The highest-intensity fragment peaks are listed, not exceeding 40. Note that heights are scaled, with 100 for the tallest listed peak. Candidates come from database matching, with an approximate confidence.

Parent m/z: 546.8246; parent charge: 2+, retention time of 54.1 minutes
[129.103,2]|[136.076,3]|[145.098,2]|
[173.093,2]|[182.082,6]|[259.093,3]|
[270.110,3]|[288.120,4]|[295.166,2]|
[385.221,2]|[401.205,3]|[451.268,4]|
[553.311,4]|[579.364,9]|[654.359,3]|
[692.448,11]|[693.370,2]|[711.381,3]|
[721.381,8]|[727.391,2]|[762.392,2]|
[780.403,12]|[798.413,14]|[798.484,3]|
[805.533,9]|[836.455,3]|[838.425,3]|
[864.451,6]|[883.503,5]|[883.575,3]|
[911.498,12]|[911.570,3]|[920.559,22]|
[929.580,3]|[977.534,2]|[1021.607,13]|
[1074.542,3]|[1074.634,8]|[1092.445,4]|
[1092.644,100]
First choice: ATDLLKRLY
Reliability: very high
PTMs: none; Molecular formula: C50H85N13O14; Calculated monoisotopic mass: 1091.6339 Da; Precursor mass error: +0.7 ppm; Explained intensity: 65%; Backbone bonds with an ion: 8 of 8; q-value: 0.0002; From protein: Ubiquinone biosynthesis monooxygenase COQ6, mitochondrial (COQ6, Q9Y2Z9); Position in protein: 426-434; Species: Homo sapiens; Neutral mass: 1091.635 Da
Fragment annotation: 136.076 imm Y | 145.098 a2 | 173.093 b2 | 182.082 y1 | 270.110 b3-H2O | 288.120 b3 | 295.166 y2 | 401.205 b4 | 451.268 y3 | 579.364 y4 | 692.448 y5 | 798.484 b7 | 805.533 y6 | 883.575 a8 | 911.570 b8 | 920.559 y7 | 1021.607 y8 | 1092.644 prec

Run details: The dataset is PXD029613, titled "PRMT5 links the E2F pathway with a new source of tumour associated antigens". The biological material was derived from Homo sapiens. Sample conditions: strain: HCT116; material: colon cancer cells. Enzyme: none (no digestion step). Measurements were performed with Orbitrap Fusion Lumos as the instrument.